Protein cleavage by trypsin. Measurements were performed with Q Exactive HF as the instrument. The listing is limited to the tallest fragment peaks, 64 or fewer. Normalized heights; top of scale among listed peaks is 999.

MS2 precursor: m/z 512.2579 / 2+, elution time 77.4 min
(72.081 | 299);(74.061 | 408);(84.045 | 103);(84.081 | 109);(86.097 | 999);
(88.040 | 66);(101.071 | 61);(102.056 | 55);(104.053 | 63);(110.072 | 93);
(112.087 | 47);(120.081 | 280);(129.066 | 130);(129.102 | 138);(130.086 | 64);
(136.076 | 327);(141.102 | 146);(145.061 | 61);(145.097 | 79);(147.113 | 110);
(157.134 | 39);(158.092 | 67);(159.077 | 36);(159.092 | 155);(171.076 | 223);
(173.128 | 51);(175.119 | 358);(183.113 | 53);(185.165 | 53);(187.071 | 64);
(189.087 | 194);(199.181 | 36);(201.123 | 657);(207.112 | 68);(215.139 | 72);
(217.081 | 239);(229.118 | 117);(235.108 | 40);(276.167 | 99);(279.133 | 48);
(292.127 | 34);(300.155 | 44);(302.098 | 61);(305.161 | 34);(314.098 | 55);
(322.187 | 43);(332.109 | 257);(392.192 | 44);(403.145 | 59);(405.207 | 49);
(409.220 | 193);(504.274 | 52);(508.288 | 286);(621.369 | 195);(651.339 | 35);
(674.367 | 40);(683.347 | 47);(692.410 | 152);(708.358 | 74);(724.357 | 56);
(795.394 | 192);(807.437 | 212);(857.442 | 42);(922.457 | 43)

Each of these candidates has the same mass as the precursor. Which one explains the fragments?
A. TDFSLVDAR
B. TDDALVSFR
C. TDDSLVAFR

Answer: B

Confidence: high, 99%
Labelled peaks: L/I immonium at 86.10 | a1+ at 74.06 | y1+ at 175.12 | V immonium at 72.08 | y4+ at 508.29 | F immonium at 120.08 | b3+ at 332.11 | b2+ at 217.08 | y7+ at 807.44 | y5+ at 621.37 | a2+ at 189.09 | y3+ at 409.22 | y6+ at 692.41 | internal SF-CO at 207.11 | y1-NH3+ at 158.09 | D immonium at 88.04 | internal DA at 187.07 | internal DDA at 302.10 | b4+ at 403.15 | b3-H2O+ at 314.10 | R-NH3 immonium at 112.09 | internal DAL at 300.16 | y3-NH3+ at 392.19 | y8+ at 922.46 | y2+ at 322.19 | internal SF at 235.11 | internal DA-CO at 159.08 | y2-NH3+ at 305.16